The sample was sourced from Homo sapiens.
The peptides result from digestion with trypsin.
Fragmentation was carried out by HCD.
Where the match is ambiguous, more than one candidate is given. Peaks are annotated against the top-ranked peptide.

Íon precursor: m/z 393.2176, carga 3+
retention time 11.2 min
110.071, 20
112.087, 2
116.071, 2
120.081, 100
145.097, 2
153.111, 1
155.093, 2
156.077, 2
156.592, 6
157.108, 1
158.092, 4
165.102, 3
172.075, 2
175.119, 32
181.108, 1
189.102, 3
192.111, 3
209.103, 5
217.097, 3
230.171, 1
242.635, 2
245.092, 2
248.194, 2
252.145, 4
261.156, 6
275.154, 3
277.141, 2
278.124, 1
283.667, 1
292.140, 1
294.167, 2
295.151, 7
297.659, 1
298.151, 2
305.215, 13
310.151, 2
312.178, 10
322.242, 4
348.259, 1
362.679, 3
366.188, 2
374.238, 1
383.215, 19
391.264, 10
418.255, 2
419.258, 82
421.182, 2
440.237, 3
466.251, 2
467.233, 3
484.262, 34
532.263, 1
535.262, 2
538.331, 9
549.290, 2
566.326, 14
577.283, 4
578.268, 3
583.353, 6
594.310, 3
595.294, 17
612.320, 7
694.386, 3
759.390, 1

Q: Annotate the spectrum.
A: 110.071 [H immonium] | 112.087 [R-NH3 immonium] | 120.081 [F immonium] | 156.592 [y2++] | 157.108 [y1-H2O+] | 158.092 [y1-NH3+] | 175.119 [y1+] | 181.108 [internal AH-CO] | 192.111 [y3++] | 209.103 [internal AH] | 242.635 [y4++] | 292.140 [internal TAH-H2O] | 294.167 [y2-H2O+] | 295.151 [y2-NH3+] | 297.659 [y5-H2O++] | 298.151 [y5-NH3++] | 305.215 [whole tag] | 310.151 [internal TAH] | 312.178 [y2+] | 366.188 [y3-NH3+] | 383.215 [y3+] | 391.264 [a1+] | 419.258 [b1+] | 466.251 [y4-H2O+] | 467.233 [y4-NH3+] | 484.262 [y4+] | 538.331 [a2+] | 566.326 [b2+] | 594.310 [y5-H2O+] | 595.294 [y5-NH3+] | 612.320 [y5+] | 694.386 [b3+] | 759.390 [y6+]

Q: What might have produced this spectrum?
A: (tmtpro)-NFQTAHR
How sure: confident, 99%

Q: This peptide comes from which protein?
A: PC4 and SFRS1-interacting protein (PSIP1, O75475), residues 293 to 299.

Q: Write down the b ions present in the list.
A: b1, b2 and b3.

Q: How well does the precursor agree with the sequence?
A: Calculated m/z: 393.2181; error: -1.2 ppm.